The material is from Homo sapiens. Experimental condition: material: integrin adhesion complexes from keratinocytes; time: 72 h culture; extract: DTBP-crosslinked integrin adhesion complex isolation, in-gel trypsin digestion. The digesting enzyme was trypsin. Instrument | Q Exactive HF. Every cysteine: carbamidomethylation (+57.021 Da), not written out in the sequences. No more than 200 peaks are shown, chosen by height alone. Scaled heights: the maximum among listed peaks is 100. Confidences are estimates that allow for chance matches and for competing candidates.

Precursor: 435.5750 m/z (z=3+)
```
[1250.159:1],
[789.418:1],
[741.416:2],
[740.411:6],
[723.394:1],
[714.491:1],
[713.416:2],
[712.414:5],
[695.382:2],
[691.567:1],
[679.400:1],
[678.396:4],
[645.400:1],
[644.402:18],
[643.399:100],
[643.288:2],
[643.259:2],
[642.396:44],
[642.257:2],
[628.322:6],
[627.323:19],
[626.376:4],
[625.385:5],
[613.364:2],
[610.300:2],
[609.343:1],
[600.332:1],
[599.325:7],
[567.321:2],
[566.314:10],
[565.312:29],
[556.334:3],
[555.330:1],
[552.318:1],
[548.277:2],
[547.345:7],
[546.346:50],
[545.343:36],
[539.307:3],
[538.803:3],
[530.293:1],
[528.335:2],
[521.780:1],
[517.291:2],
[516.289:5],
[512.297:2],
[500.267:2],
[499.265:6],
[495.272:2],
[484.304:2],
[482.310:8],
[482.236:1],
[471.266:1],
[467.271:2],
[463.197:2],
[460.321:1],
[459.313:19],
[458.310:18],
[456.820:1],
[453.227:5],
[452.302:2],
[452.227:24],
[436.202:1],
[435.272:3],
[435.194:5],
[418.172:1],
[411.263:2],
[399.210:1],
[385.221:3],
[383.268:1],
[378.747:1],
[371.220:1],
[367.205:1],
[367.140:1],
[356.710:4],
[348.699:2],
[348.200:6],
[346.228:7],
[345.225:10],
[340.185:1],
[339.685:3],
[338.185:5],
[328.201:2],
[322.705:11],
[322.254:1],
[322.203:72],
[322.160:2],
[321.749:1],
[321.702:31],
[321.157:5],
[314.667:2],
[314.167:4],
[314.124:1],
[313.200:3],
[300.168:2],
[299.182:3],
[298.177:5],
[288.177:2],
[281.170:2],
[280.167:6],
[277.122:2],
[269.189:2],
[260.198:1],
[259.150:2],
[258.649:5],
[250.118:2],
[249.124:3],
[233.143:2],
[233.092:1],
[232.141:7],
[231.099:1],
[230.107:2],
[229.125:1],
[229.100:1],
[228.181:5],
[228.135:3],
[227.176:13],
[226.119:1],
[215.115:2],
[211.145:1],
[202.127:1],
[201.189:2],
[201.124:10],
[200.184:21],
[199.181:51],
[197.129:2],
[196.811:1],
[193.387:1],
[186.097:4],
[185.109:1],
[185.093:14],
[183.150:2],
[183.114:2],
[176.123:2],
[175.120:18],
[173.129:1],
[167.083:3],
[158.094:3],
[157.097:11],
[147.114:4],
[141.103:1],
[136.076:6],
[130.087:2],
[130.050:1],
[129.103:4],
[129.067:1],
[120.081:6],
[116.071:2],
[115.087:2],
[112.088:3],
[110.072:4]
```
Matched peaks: 175.120 [y1]; 338.185 [y2]; 452.227 [y3]; 565.312 [y4]; 678.396 [y5]; 538.803 [y8++]; 385.221 [b3]; 499.265 [b4]; 627.323 [b5]; 314.167 [b5++]; 740.411 [b6]; 158.094 [y1-NH3]; 321.157 [y2-NH3]; 530.293 [y8-NH3++]; 482.236 [b4-NH3]; 610.300 [b5-NH3]; 201.124 [a2]; 471.266 [a4]; 599.325 [a5]; 712.414 [a6]; 112.088 [imm(R-NH3)]; 136.076 [imm(Y)]; 176.123 [y1 isotope]; 202.127 [a2 isotope]; 314.667 [b5++ isotope]; 322.160 [y2-NH3 isotope]; 453.227 [y3 isotope]; 500.267 [b4 isotope]; 539.307 [y8++ isotope]; 566.314 [y4 isotope]; 567.321 [y4 2nd isotope]; 600.332 [a5 isotope]; 628.322 [b5 isotope]; 679.400 [y5 isotope]; 713.416 [a6 isotope]; 741.416 [b6 isotope]
Rank 1: DLRNQLLNYR (confident)
Modified residues: none | Calculated monoisotopic mass: 1303.6997 Da | Mass error: +2.7 ppm | Backbone bonds with an ion: 8 of 9 | Protein match: Laminin subunit alpha-3 (LAMA3, Q16787) | Protein positions: 1869-1878 | Observed mass: 1303.703 Da | Residues the ladder does not order: D1-L2